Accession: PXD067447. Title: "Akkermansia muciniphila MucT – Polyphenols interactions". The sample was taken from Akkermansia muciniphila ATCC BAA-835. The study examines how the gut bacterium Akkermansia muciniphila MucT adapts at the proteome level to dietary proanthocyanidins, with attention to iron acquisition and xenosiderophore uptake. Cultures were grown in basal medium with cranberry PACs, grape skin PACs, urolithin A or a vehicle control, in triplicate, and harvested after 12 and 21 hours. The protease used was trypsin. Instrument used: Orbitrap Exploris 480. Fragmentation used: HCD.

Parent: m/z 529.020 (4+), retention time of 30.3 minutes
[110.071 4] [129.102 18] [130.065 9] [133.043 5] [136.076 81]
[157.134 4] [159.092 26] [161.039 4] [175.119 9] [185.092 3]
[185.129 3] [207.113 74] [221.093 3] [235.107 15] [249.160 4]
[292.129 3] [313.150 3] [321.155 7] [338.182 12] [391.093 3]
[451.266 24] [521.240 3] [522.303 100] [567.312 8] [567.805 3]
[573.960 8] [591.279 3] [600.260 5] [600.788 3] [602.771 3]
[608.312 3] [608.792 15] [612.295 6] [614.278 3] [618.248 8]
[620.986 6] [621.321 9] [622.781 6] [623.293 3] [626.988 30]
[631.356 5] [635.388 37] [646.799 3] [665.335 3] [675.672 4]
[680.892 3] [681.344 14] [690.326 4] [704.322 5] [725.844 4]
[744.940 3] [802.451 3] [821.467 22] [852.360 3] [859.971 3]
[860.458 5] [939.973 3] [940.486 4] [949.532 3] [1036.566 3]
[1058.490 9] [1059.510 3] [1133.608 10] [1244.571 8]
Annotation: y1+ +R (175.119) | y2+ +Y (338.182) | y3+ +I (451.266) | y4+ +A (522.303) | y5+ +L (635.388) | y6+ +W (821.467) | y7+ +Q (949.532) | y8+ +S (1036.566) | y9+ +P (1133.608) | y9++ (567.312) | y10++ +K (631.356) | y11++ +V (680.892) | y12++ +K (744.940) | y13++ +D (802.451) | y14++ +D (859.971) | y16++ +GC (939.973) | y16+++ (626.988) | y17+++ +Y (681.344) | b2+ +AY (235.107) | b3+ +G (292.129) | b8+ (852.360) | b12++ (646.799) | y2-NH3+ (321.155) | a2+ (207.113) | internal GC-CO (133.043) | internal LA-CO (157.134) | internal GC (161.039) | internal PS (185.092) | internal LA (185.129) | internal YG (221.093) | internal PSQ (313.150) | internal GCDD (391.093) | imm(Y) (136.076) | imm(W) (159.092)
Plausible peptides: {"AYGCDDKVKPSQWLAIYR": "99%"}
Modified residues: none
Theoretical neutral mass: 2112.0462 Da
Intensity explained: 75%
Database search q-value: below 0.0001
Order not fixed by the main ion series: none